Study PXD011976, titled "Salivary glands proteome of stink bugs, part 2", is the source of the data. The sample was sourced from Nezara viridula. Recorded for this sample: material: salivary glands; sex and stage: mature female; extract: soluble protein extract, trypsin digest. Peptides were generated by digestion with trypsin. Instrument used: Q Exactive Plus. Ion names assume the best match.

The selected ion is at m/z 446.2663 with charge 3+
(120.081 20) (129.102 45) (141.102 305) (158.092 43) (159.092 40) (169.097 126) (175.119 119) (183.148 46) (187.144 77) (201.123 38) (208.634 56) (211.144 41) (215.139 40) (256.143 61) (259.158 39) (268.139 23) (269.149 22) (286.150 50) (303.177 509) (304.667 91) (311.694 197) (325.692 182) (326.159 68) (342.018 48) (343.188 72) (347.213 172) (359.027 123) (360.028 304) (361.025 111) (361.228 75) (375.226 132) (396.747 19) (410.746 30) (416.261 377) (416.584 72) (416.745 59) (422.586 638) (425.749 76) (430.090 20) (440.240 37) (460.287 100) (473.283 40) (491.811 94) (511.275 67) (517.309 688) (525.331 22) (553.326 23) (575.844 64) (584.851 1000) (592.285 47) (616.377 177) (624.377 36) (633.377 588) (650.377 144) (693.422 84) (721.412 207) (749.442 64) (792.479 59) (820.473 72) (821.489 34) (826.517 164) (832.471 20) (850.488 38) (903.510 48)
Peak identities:
- 141.102: a2
- 158.092: y1-NH3
- 159.092: imm W
- 169.097: b2
- 175.119: y1
- 183.148: int. PI-CO
- 187.144: int. TL-CO
- 201.123: int. VT
- 208.634: y4++
- 211.144: int. PI
- 215.139: int. TL
- 256.143: b4++
- 259.158: y5++
- 286.150: y3-NH3
- 303.177: y3
- 304.667: b5++
- 343.188: int. WR
- 410.746: b7++
- 416.261: y4
- 422.586: y11+++
- 440.240: int. PWR
- 491.811: y9++
- 511.275: b4
- 517.309: y5
- 553.326: int. WRPI
- 575.844: y10-H2O++
- 584.851: y10++
- 616.377: y6
- 624.377: y11-H2O++
- 633.377: y11++
- 650.377: int. PWRPI
- 693.422: a6
- 721.412: b6
- 749.442: int. PWRPIV
- 826.517: y8
- 903.510: b8-H2O
Candidate sequences:
1) APWRPIVTLGAR [0.99]
Mods: none; Precursor mass error: -0.3 ppm; Explained intensity: 74%; Backbone bonds with an ion: 10 of 11; Protein match: SUEL-type lectin domain-containing protein (NEZAVI_LOCUS14679, A0A9P0HSF6); Measured neutral mass: 1335.777 Da; Residues whose order the peaks leave open: G10-A11